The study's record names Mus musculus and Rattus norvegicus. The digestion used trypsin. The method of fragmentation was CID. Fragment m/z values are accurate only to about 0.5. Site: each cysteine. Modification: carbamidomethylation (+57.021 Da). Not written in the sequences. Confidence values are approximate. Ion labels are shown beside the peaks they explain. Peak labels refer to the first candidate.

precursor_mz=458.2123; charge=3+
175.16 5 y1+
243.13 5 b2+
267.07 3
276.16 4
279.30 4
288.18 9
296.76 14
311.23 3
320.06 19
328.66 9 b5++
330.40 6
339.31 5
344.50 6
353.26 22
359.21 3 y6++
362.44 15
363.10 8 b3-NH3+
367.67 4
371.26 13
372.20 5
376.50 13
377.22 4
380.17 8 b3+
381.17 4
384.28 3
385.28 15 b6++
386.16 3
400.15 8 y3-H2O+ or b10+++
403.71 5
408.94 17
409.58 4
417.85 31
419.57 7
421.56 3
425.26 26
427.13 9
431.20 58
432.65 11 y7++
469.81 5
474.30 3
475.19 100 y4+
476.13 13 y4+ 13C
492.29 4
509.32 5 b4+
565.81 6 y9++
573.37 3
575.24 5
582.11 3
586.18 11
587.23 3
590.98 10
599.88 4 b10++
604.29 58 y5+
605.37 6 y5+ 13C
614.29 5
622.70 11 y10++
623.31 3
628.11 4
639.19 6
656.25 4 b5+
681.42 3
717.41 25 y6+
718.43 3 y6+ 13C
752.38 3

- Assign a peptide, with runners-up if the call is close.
  KNHEM(+15.99)LEGNER (99%)

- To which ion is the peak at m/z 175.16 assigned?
  You are looking at y1+ at m/z 175.16, which corresponds to the last residue (R), charge 1+.